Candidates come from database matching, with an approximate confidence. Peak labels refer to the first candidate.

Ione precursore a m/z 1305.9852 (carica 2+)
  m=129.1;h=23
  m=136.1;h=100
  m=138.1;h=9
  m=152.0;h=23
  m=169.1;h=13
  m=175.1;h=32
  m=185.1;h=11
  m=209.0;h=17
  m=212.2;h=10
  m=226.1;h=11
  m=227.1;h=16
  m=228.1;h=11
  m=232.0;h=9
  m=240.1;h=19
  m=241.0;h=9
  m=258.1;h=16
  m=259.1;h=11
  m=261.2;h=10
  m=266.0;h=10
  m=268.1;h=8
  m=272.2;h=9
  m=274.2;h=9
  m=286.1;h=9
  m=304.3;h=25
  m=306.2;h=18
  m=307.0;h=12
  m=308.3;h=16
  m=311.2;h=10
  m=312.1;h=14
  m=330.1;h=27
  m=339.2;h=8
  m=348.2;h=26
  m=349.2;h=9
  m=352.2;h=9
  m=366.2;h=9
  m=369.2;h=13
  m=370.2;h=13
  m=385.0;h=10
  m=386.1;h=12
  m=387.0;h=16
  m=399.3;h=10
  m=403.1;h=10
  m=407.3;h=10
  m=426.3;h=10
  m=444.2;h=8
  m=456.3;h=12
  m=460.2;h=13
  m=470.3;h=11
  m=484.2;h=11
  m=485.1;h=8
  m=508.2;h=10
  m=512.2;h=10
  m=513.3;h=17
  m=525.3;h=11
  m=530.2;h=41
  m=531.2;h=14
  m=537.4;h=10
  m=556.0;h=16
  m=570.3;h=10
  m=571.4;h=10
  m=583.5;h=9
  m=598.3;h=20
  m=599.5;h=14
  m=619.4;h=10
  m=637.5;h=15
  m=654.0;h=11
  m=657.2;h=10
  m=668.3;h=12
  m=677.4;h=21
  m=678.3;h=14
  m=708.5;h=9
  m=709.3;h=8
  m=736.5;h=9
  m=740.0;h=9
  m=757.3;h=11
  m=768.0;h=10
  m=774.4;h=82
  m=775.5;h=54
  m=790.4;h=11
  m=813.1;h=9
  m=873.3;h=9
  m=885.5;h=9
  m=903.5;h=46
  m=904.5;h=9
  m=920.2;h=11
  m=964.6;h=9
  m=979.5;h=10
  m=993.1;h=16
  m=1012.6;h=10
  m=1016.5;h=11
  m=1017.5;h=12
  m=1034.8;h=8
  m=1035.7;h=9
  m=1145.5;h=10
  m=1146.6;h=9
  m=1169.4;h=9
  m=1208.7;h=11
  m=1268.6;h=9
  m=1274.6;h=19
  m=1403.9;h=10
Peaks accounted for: y1 +R = 175.1; y2 +E = 304.3; y4 +PE = 530.2; y5 +F = 677.4; y6 +P = 774.4; y7 +E = 903.5; y8 +I = 1016.5; y9 +E = 1145.5; y10 +E = 1274.6; b2 +EK = 258.1; y4-NH3 = 513.3; y7-H2O = 885.5; b3-H2O = 369.2; b3-NH3 = 370.2; b4-H2O = 484.2; b5-H2O = 598.3; y4 M+1 = 531.2; y6 M+1 = 775.5; y7 M+1 = 904.5; y9 M+1 = 1146.6
Possible sequences:
1) EKEDNS(+79.97)S(+79.97)EEEEEIEPFPEER (prob. 99%)
Chemical formula: C101H153N25O52P2
Monoisotopic mass: 2609.9572 Da
Intensity explained: 32%
Bond coverage: 10 of 19
Protein's organism: Mus musculus
Stretches of unproven order: E1-K2, E3-E10, P17-E18

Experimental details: The sample originates from Mus musculus. Instrument: Orbitrap Fusion Lumos. Fragment masses are of low resolution, good to about 0.5 m/z.